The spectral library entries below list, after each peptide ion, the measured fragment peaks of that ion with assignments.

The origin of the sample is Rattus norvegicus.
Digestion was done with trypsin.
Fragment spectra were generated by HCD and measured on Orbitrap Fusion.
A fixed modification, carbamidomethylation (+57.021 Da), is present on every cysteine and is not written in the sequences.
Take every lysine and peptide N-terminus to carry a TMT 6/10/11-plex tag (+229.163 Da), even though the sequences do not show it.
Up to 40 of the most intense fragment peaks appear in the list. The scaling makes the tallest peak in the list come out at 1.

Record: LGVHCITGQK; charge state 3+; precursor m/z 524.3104
133.043 0.13 <imm. C(cam)>
155.093 0.03
156.077 0.03
188.160 0.03
230.170 0.48 <tag ion>
230.176 0.03
246.127 0.13
248.181 0.15
296.710 0.03
304.708 0.10
315.259 0.08 <a(1)>
318.706 0.33 <b(4)^2>
327.219 0.20
343.255 0.13 <b(1)>
353.216 0.31
365.239 0.04
376.276 0.26 <y(1)>
384.724 0.28
398.721 0.16 <b(5)^2>
400.276 0.39 <b(2)>
471.350 0.36 <a(3)>
487.308 0.05 <y(2)-NH3>
498.341 0.03
499.345 1.00 <b(3)>
504.335 0.10 <y(2)>
561.356 0.30 <y(3)>
591.366 0.03
608.409 0.15 <a(4)>
618.379 0.03
636.404 0.34 <b(4)>
662.404 0.45 <y(4)>
704.451 0.05
768.439 0.04 <a(5)>
775.487 0.10 <y(5)>
796.434 0.03 <b(5)>
889.574 0.08
890.572 0.09
892.583 0.03
893.581 0.03
935.518 0.04 <y(6)>
Reliability: 99%

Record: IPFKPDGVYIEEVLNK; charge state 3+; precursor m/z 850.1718
120.081 0.05 <imm. F>
136.075 0.04 <imm. Y>
176.160 0.03
181.598 0.05
188.159 0.05
211.180 0.03
229.167 0.06
230.170 1.00 <tag ion>
230.176 0.06
248.181 0.07
315.259 0.25 <a(1)>
343.254 0.22 <b(1)>
376.276 0.10 <y(1)>
472.821 0.04 <b(4)^2>
490.319 0.12 <y(2)>
532.239 0.02 <int. PDGVY>
533.329 0.03
574.391 0.05
578.861 0.15 <b(6)^2>
602.387 0.12 <int. PFK>
603.402 0.13 <y(3)>
607.374 0.03 <b(7)^2>
642.909 0.05
656.905 0.07 <b(8)^2>
702.471 0.06 <y(4)>
724.440 0.04
738.439 0.03 <b(9)^2>
814.466 0.10 <int. PFKPD>
831.512 0.03 <y(5)>
859.503 0.03 <b(11)^2>
942.558 0.04
960.557 0.06 <y(6)>
970.555 0.05
1103.631 0.06 <y(15)^2>
1105.624 0.03
1107.514 0.03
1133.618 0.04
1392.795 0.03 <y(10)>
1504.785 0.02
1604.873 0.03 <y(12)>
Reliability: 99%

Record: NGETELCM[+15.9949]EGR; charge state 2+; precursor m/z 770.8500
158.092 0.17 <y(1)-NH3>
173.149 0.06
175.119 0.24 <y(1)>
215.114 0.10 <y(2)-NH3>
230.170 0.45 <tag ion>
232.140 0.43 <y(2)>
316.218 0.09 <a(1)>
344.213 0.21 <b(1)>
361.183 0.11 <y(3)>
373.117 0.08
401.235 0.09 <b(2)>
418.204 0.14
444.220 0.08 <y(4)-CH4SO>
502.282 0.13 <a(3)>
530.277 0.28 <b(3)>
631.324 0.20 <b(4)>
680.338 0.15
687.319 0.15
695.832 0.23
696.324 0.25
717.334 0.19 <y(6)-CH4SO>
730.338 0.15
732.371 0.17 <a(5)>
738.851 1.00 <precursor-CH4SO^2>
742.356 0.06 <b(5)-H2O>
760.367 0.63 <b(5)>
845.456 0.08 <a(6)>
873.451 0.25 <b(6)>
942.472 0.08
947.425 0.18 <y(8)-CH4SO>
974.444 0.07
1005.486 0.08 <a(7)>
1033.482 0.12 <b(7)>
1133.487 0.13 <y(10)-CH4SO>
1230.503 0.06
1247.532 0.08
1304.552 0.08
1318.568 0.15
1319.567 0.17
1321.577 0.24
Reliability: 99%